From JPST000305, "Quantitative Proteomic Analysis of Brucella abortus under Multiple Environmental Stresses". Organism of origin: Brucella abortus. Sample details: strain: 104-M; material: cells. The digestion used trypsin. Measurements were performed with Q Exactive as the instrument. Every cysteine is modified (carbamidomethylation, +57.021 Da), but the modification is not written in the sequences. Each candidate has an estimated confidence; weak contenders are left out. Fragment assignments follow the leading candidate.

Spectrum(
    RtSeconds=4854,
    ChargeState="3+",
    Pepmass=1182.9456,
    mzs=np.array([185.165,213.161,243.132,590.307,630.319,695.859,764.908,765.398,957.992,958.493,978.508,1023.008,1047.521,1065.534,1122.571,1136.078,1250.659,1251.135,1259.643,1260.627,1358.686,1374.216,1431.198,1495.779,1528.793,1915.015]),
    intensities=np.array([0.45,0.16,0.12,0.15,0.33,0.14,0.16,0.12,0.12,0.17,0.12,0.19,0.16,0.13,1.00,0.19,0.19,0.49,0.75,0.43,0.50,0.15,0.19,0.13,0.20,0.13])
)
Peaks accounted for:
- 590.307: y5+
- 978.508: y9+
- 1065.534: y10+ +S
- 1122.571: y11+ +G
- 1259.643: y12+ +H
- 630.319: y12++
- 1358.686: y13+ +V
- 1528.793: y15+ +AV
- 764.908: y15++
- 1915.015: y19+
- 957.992: y19++
- 1250.659: y24++
- 213.161: b2+ +VI
- 1047.521: b9+
- 695.859: b12++ +TEL
- 1136.078: b21-NH3++
- 185.165: a2+
- 243.132: int(IE)
- 958.493: y19++ isotope
Leading candidate: VIETDKDFVTELLETEGVAVVHGSAFGLGPNFR (probable, 90%)
Error: +3.0 ppm
Bonds covered: 11 of 32
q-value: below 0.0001
Protein's organism: Brucella abortus
Stretches of unproven order: V1-I2, E3-V9, T10-L12, L13-E14, T15-V18, A19-V20, A25-L28, G29-R33